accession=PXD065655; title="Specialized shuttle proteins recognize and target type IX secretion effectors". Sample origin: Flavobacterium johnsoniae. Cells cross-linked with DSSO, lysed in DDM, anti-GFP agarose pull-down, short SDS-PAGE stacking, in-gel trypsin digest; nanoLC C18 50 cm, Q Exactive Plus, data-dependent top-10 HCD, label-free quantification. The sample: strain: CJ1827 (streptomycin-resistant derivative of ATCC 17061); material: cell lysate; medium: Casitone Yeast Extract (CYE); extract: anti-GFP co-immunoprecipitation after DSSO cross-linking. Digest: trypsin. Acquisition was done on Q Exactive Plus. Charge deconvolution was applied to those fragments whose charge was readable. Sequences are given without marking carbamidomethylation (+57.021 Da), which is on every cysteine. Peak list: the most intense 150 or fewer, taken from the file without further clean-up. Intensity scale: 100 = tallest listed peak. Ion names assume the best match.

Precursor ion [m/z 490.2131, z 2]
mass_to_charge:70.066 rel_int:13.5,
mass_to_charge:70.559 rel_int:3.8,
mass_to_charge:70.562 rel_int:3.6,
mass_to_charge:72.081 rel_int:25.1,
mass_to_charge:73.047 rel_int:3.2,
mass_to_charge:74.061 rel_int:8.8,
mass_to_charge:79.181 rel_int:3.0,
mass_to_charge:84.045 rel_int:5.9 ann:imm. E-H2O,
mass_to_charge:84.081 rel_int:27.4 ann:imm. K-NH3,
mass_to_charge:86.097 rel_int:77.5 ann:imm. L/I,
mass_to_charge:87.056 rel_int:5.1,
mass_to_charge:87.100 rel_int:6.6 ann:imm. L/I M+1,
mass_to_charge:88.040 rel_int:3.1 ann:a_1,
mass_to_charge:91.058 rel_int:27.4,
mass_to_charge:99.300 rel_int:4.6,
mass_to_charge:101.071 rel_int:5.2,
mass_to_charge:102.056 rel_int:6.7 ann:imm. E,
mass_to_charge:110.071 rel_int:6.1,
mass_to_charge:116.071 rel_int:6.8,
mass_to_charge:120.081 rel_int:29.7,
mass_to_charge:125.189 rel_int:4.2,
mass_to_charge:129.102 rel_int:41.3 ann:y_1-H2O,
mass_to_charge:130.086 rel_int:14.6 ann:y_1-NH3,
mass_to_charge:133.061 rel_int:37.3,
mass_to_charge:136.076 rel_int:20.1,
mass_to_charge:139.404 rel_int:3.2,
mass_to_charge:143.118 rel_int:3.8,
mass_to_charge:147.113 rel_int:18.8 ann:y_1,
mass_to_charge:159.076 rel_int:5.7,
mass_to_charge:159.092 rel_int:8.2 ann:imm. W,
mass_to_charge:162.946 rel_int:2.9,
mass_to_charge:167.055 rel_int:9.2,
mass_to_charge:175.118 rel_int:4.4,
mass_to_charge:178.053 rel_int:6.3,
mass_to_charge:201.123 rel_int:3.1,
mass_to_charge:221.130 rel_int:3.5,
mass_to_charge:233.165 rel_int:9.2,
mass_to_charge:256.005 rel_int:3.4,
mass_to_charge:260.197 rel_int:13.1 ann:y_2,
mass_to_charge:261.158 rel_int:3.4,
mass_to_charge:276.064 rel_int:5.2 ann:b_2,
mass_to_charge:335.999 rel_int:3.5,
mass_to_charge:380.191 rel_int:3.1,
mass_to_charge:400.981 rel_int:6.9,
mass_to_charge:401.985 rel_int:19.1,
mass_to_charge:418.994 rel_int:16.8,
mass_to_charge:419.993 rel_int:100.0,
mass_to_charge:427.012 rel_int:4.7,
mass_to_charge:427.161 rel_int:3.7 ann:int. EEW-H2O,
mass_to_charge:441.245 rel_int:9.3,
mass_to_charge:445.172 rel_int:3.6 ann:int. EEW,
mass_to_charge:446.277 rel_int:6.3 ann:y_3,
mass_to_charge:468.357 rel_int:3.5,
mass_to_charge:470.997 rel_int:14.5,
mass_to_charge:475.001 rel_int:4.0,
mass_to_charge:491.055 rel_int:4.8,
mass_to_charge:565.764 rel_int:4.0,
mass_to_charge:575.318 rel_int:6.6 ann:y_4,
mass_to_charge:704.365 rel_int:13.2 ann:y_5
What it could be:
  DCEEWLK (confidence 0.99)
Modifications: only the fixed ones | Elemental formula: C42H62N10O15S | Theoretical neutral mass: 978.4117 Da | Error: -0.0 ppm | Bonds covered: 5 of 6 | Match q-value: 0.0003 | Order taken from the database: D1-C2